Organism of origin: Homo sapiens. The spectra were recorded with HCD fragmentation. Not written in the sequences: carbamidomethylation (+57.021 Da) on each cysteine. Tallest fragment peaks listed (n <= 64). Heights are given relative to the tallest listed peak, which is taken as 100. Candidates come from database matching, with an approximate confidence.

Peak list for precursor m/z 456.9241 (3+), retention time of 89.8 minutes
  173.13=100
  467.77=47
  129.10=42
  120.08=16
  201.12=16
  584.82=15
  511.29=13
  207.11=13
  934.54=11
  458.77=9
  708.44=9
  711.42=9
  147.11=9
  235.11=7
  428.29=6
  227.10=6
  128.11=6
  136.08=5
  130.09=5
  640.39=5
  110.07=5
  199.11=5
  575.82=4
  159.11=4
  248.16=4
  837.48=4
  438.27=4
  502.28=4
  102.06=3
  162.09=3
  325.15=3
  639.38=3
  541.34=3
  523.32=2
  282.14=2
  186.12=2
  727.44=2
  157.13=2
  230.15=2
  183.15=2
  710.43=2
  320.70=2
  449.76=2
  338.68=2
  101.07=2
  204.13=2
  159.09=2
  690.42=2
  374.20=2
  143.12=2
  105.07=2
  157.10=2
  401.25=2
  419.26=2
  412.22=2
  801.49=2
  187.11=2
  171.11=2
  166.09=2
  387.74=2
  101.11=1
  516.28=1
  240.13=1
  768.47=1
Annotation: 101.11 is imm. K, 102.06 is imm. E, 120.08 is imm. F, 129.10 is y1-H2O, 130.09 is y1-NH3, 147.11 is y1, 173.13 is a2, 186.12 is GK internal, 199.11 is PE-CO internal, 201.12 is b2, 207.11 is FS-CO internal, 227.10 is PE internal, 230.15 is y2-H2O, 235.11 is FS internal, 248.16 is y2, 412.22 is PEGK internal, 458.77 is y8-H2O 2+, 467.77 is y8 2+, 502.28 is y9-H2O 2+, 511.29 is y9 2+, 523.32 is y4, 575.82 is y10-H2O 2+, 584.82 is y10 2+, 690.42 is y6-H2O, 708.44 is y6, 837.48 is y7, 934.54 is y8
Best hit: SIFSPEGKFKTK - 0.99
Mods: none | Elemental formula: C64H101N15O18 | Precursor mass error: +4.1 ppm | Intensity explained: 78% | Bond coverage: 8 of 11 | Protein's organism: Homo sapiens | Observed mass: 1367.750 Da